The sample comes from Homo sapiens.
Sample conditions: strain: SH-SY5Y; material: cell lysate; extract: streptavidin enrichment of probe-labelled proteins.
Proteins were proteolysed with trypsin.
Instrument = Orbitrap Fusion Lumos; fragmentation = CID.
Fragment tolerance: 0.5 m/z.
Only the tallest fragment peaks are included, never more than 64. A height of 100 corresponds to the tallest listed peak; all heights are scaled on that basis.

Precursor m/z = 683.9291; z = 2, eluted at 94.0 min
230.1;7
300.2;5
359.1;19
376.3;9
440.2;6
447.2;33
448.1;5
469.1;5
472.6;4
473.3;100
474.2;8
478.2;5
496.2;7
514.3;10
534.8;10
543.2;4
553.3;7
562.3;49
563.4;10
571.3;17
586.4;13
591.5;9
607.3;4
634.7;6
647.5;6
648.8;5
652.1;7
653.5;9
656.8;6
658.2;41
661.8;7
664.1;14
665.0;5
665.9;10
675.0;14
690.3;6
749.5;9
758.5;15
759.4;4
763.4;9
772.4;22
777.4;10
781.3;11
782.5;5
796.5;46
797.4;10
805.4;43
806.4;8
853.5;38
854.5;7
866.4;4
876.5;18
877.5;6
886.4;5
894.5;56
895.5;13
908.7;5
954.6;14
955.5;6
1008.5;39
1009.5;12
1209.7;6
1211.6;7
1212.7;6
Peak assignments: 376.3 = y1 +K[+229.1629], 473.3 = y2 +P, 586.4 = y3 +I, 796.5 = y5 +PI, 853.5 = y6 +G, 954.6 = y7 +T, 534.8 = y8^2+ +L, 300.2 = b3 +LAD, 514.3 = b5 +LT, 571.3 = b6 +G, 781.3 = b8 +PI, 894.5 = b9 +I, 359.1 = y1-NH3, 496.2 = b5-H2O, 553.3 = b6-H2O, 763.4 = b8-H2O, 876.5 = b9-H2O, 675.0 = precursor-H2O^2+, 474.2 = y2 isotope, 782.5 = b8 isotope, 797.4 = y5 isotope, 854.5 = y6 isotope, 895.5 = b9 isotope, 955.5 = y7 isotope
Peptide: LADLTGPIIPK[+229.1629]
Est. probability: 0.99
Next best: none
Modified residues: a TMT 6/10/11-plex tag on K11
Mass error: +0.1 ppm
Backbone bonds with an ion: 7 of 10
From protein: Tropomodulin-1 (TMOD1, P28289)
Protein positions: 344-354
Observed mass: 1365.844 Da